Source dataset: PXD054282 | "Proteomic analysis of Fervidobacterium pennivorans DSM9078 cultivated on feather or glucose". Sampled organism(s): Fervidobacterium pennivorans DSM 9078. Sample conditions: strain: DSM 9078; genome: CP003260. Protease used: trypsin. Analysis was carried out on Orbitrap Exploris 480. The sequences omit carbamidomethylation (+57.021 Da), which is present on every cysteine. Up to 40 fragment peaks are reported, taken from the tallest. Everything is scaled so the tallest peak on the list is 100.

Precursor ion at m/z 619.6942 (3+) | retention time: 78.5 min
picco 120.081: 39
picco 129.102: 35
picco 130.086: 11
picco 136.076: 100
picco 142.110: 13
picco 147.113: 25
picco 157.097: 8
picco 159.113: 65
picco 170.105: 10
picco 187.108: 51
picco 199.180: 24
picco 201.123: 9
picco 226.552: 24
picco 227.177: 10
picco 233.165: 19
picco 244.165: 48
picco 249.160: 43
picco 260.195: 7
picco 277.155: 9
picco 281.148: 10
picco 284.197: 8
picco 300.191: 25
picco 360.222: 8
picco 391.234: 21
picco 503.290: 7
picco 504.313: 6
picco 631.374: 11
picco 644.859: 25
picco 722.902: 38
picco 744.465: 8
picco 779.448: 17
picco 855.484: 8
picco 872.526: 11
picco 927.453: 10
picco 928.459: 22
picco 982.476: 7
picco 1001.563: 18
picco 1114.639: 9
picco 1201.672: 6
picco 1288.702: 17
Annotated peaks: 147.113 y1 +K, 260.195 y2 +I, 503.290 y4 +EN, 631.374 y5 +K, 744.465 y6 +L, 872.526 y7 +Q, 1001.563 y8 +E, 1114.639 y9 +L, 1201.672 y10 +S, 1288.702 y11 +S, 644.859 y11^2+, 722.902 y13^2+ +GV, 779.448 y14^2+ +L, 187.108 b2 +SV, 300.191 b3 +I, 129.102 y1-18, 130.086 y1-17, 855.484 y7-17, 159.113 a2, 157.097 GV internal, 199.180 IL-28 internal, 201.123 SL internal, 227.177 IL internal, 284.197 ILG internal
Peptide matches: {"SVILGVSSLEQLKENIK": 0.99}
Error: -0.6 ppm; Share of listed intensity explained: 54%; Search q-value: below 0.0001; Measured neutral mass: 1856.061 Da; Termini: one end was not made by the enzyme; Order not fixed by the main ion series: S1-V2, G5-V6, E14-N15